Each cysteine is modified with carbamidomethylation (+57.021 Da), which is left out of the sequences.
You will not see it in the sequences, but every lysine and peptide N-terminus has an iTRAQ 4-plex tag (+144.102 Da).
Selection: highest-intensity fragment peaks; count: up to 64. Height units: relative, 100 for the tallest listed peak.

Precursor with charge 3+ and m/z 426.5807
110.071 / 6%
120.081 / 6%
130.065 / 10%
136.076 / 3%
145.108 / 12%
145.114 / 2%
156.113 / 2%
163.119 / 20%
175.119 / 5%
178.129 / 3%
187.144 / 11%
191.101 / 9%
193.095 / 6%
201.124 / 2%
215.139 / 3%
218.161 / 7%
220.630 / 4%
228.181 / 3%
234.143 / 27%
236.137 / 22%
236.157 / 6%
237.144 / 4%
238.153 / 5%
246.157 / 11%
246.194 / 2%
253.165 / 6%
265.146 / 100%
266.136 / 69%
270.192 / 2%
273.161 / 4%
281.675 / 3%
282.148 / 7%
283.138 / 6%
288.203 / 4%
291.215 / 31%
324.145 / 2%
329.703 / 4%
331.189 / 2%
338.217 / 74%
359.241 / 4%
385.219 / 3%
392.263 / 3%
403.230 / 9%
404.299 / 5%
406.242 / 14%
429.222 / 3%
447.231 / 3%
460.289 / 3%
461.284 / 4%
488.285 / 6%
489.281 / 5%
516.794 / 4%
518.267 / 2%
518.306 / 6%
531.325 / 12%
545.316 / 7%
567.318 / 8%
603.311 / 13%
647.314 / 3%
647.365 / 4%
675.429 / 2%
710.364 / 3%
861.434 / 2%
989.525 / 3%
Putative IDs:
#1 TIEDLRDK: 99%
Chemical formula: C49[13C]6H96N14[15N]2O18; Monoisotopic mass: 1276.7231 Da; Precursor mass error: -2.2 ppm; Intensity explained: 32%; Backbone bonds with an ion: 7 of 7; Source protein: Keratin, type I cytoskeletal 19 (Krt19, P19001); Residues whose order the peaks leave open: none
Assigned peaks: 291.215: y1 | 406.242: y2 | 281.675: y3^2+ | 675.429: y4 | 338.217: y4^2+ | 516.794: y7^2+ | 246.157: b1 | 359.241: b2 | 488.285: b3 | 603.311: b4 | 545.316: y3-NH3 | 273.161: y3-NH3^2+ | 329.703: y4-NH3^2+ | 218.161: a1 | 460.289: a3 | 385.219: internal DLR | 145.108: cleaved tag

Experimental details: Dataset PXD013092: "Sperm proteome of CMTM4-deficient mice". The sample originates from Mus musculus. Sample details: material: sperm; itraq mix: Cmtm4 knockout and wild type. Digested with trypsin. Acquisition instrument: Q Exactive.